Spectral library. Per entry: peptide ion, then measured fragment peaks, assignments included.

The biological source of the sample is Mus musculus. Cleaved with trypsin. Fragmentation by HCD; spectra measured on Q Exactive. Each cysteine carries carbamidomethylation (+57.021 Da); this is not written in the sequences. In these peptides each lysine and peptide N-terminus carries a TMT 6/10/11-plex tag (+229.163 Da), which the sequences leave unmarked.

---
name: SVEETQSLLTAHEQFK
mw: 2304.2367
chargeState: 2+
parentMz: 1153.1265
mz_array: [110.072,111.986,134.272,158.136,166.344,174.153,175.156,176.160,184.543,186.153,188.160,190.368,191.840,200.560,209.104,230.171,230.182,239.114,267.109,287.192,289.208,299.136,299.192,317.188,317.203,344.215,370.265,376.276,377.158,379.200,388.276,398.261,416.271,439.194,457.299,486.746,517.320,523.345,543.289,543.785,544.311,545.314,633.394,634.378,646.362,650.743,651.403,674.357,731.375,747.412,757.392,760.378,762.438,775.404,780.448,792.430,827.928,885.453,895.578,903.461,917.506,933.454,949.652,955.617,962.498,972.482,988.542,990.492,1075.575,1085.569,1085.813,1089.590,1103.572,1144.621,1145.120,1163.086,1202.674,1216.662,1299.696,1315.757,1317.718,1346.949,1370.732,1402.788]
intensity_array: [19,2,2,3,2,3,3,11,2,4,11,2,2,2,2,100,2,2,7,7,18,2,3,2,61,3,2,43,2,2,27,4,28,2,2,7,11,32,2,2,2,50,3,15,10,2,36,38,3,7,8,2,6,12,28,9,3,8,2,22,31,2,2,2,4,18,23,30,10,18,2,19,11,4,9,2,8,13,7,2,3,2,9,6]
label: ["Imm-H",null,null,null,null,null,null,null,null,null,null,null,null,null,"AH internal","intact tag",null,"HE-CO internal","HE internal",null,"a1",null,null,null,"b1",null,null,"y1",null,null,"a2","b2-H2O","b2","TAHE internal",null,null,"a3","y2",null,null,null,"b3","y3-H2O","y3-NH3","a4",null,"y3","b4",null,"a5","b5-H2O",null,"y4-H2O","b5","y4",null,"b13^2+","b6-H2O",null,"b6","y5",null,null,null,"a7","b7-H2O","y6","b7",null,"b8-H2O",null,"y7","b8","precursor-NH3^2+","precursor-NH3^2+ iso1",null,"y8","b9","b10-H2O","y9","b10",null,"b11-H2O","y10"]
Reliability: firm

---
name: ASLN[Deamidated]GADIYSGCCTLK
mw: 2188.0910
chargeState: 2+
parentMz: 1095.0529
mz_array: [100.097,100.104,136.076,173.129,173.150,175.156,186.153,188.160,201.124,229.167,230.170,273.213,301.208,313.243,331.255,358.229,359.120,359.249,360.245,370.229,372.245,376.276,388.240,436.742,471.314,473.329,483.314,489.361,501.324,518.350,544.365,590.408,598.338,615.347,616.298,616.351,634.339,673.372,716.413,744.410,750.436,841.423,859.436,910.469,944.524,967.492,972.524,1021.085,1054.522,1086.046,1087.541,1135.586,1136.585,1217.585,1222.613,1330.673,1445.695,1446.703,1573.755,1574.757,2033.946]
intensity_array: [1,3,5,1,4,4,5,13,3,3,100,25,34,2,1,1,3,3,14,4,1,46,40,3,1,13,4,16,12,3,3,10,1,1,1,82,1,14,8,8,4,4,57,5,2,10,9,1,12,3,1,4,4,6,2,7,1,2,5,8,3]
label: [null,null,"Imm-Y","SL-CO internal",null,null,null,null,"SL internal",null,"intact tag","a1","b1",null,null,null,"N[Deamidated]GAD internal","y1-NH3","a2","b2-H2O",null,"y1","b2",null,null,"a3","b3-H2O","y2","b3",null,null,"y3","b4-H2O",null,null,"b4",null,"b5","a6","b6","y4","b7-H2O","b7","y5","a8","y6","b8",null,"y7","precursor-H2O^2+",null,"b9","b9 iso1","y8","b10","y9","y10","y10 iso1","y12","y12 iso1",null]
Reliability: firm

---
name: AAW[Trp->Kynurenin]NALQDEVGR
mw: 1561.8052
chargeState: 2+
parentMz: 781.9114
mz_array: [100.051,101.071,102.055,110.072,112.087,115.087,116.071,120.081,136.076,146.060,157.109,158.093,167.093,169.133,172.108,173.092,173.150,174.055,175.119,175.157,176.160,181.061,183.113,186.153,188.160,197.129,198.087,201.124,211.108,215.114,216.098,226.083,227.066,229.186,230.171,232.141,242.150,244.093,245.077,262.119,273.213,274.188,301.208,314.182,322.188,331.209,344.250,355.125,356.109,357.177,365.198,372.245,373.135,374.203,376.162,376.276,389.271,425.215,437.168,442.242,443.223,460.252,543.777,562.318,575.281,579.346,628.349,631.343,648.367,676.362,678.360,686.312,703.335,705.326,719.404,729.382,747.399,773.403,816.422,832.488,860.484,877.511,887.460,984.471,988.543,1001.502,1103.569,1174.550,1191.581,1193.596,1232.609,1262.614,1333.651,1387.666,1389.671,1394.708,1404.690,1405.686,1406.689,1407.694]
intensity_array: [3,3,3,8,7,5,8,2,6,4,3,21,5,5,6,1,3,5,34,3,4,3,3,9,11,3,4,3,3,13,3,4,5,2,100,9,5,7,6,3,32,4,50,6,3,33,11,2,2,3,3,24,5,7,2,6,35,3,1,13,2,61,1,13,9,2,2,1,5,28,2,3,6,2,7,2,34,5,8,4,18,2,11,3,5,7,11,9,4,2,5,11,6,3,4,4,7,19,21,23]
label: [null,"Imm-Q","Imm-E",null,"Imm-R-NH3",null,null,null,null,null,"y1-H2O","y1-NH3",null,null,null,null,null,null,"y1",null,null,null,null,null,null,null,null,null,null,"y2-NH3","QD-CO internal",null,"DE-H2O internal",null,"intact tag","y2","LQ internal","QD internal","DE internal","AW[Trp->Kynurenin] internal","a1",null,"b1","y3-NH3",null,"y3","a2","QDE-H2O internal",null,"LQD internal",null,"b2","QDE internal",null,"AW[Trp->Kynurenin]N internal",null,null,null,null,"y4-H2O","y4-NH3","y4",null,"b3","y5",null,null,null,"a4","b4",null,"y6-NH3","y6",null,"a5","b5-H2O","b5","precursor-NH3^2+","y7","a6","b6",null,"y8","y9-NH3","b7","y9","b8","y10-NH3","y10",null,"b9","y11",null,null,null,null,null,null,null,null]
Reliability: good

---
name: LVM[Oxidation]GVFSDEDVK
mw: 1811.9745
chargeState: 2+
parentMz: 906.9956
mz_array: [100.097,100.104,101.071,102.055,103.055,110.072,116.071,120.081,136.076,141.065,157.133,159.092,173.150,175.119,175.157,176.160,186.088,186.153,188.160,213.087,229.167,229.186,230.170,230.182,235.108,241.082,245.077,248.181,263.114,267.108,273.176,273.212,313.244,315.260,320.135,342.270,343.254,344.213,359.250,376.276,393.784,405.226,407.781,414.328,417.244,433.298,442.323,462.315,473.329,475.344,476.311,480.282,487.306,506.230,525.359,540.832,553.817,582.382,589.359,590.369,604.285,604.855,605.354,610.362,612.363,627.440,646.382,653.455,667.438,681.448,700.383,701.406,717.453,719.414,799.371,800.376,819.338,828.520,834.434,835.440,874.996,875.497,884.956,885.454,921.472,1030.575,1031.585,1068.540,1069.538,1167.623,1224.630,1274.663,1275.651,1307.670,1308.672,1407.741,1591.845,1592.856,1594.859,1657.846]
intensity_array: [2,2,3,6,4,14,2,16,10,1,1,9,6,9,3,5,3,5,8,1,1,1,100,2,1,6,1,6,1,2,1,4,1,29,1,2,49,1,1,41,2,3,2,23,2,1,26,3,4,48,8,3,1,1,7,6,3,12,3,6,2,1,9,1,1,2,2,7,1,9,1,4,1,12,2,2,2,3,1,3,18,26,1,2,5,3,5,4,5,1,4,6,8,4,5,2,3,4,4,1]
label: [null,null,null,"Imm-E",null,null,null,"Imm-F",null,null,null,null,null,null,null,null,null,null,null,null,null,null,"intact tag",null,null,null,null,null,null,null,null,null,null,"a1",null,null,"b1",null,"y1-NH3","y1",null,null,null,"a2",null,null,"b2",null,null,"y2",null,null,null,null,"b3-CH4SO",null,null,"b4-CH4SO","b3","y3",null,null,null,null,null,null,"b4",null,null,"b5-CH4SO",null,"y4-H2O",null,"y4",null,null,null,"b6-CH4SO","y5",null,"precursor-CH4SO^2+","precursor-CH4SO^2+ iso1",null,null,"y6","b8-CH4SO",null,"y7","y7 iso1",null,"y9",null,null,"y10-CH4SO","y10-CH4SO iso1",null,null,null,null,null]
Reliability: firm